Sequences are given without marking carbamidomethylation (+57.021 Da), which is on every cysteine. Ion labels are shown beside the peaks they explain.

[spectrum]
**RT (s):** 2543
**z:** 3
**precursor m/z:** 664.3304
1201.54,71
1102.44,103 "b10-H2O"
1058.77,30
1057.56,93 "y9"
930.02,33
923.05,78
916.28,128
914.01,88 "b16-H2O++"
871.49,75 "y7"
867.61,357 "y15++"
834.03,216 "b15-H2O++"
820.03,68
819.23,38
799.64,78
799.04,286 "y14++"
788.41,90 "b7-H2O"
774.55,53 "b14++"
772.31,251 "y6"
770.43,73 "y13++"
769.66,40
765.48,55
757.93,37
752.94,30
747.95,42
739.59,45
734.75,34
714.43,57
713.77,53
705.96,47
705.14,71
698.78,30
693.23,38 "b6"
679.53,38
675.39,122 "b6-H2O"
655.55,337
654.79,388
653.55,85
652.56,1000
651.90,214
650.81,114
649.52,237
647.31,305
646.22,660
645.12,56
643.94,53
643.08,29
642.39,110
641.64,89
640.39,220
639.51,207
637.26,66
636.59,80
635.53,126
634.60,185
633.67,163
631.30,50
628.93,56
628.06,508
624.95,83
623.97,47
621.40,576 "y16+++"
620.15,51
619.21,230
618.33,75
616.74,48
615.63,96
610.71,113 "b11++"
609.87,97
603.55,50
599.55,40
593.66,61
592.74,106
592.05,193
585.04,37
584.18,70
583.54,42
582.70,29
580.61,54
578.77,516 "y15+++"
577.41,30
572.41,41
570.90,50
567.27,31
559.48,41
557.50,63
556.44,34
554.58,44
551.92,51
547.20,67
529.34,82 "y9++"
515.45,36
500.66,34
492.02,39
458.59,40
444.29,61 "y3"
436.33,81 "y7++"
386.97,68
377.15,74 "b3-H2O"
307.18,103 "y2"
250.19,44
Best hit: EQHGLQLQGEVSQLHCK (high)
Modifications: only the fixed ones; Calculated mass: 1989.9691 Da; Matched intensity: 29%; Bonds covered: 10 of 16; Source protein: Early endosome antigen 1 (Eea1, Q8BL66); Order not fixed by the main ion series: L5-Q6, L7-Q8, G9-E10, S12-L14, C16-K17

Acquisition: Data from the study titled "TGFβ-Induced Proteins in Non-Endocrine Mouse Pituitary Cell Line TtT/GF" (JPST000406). This one is from Mus musculus. The sample: strain: TtT/GF; material: cultured cells; silac mix: vehicle (light) and SB431542 TGFβ receptor I inhibitor (heavy); fraction: fraction 13. Proteins were subjected to digestion with trypsin. Measured on LTQ Orbitrap. Expect fragment mass errors of up to 0.5 m/z.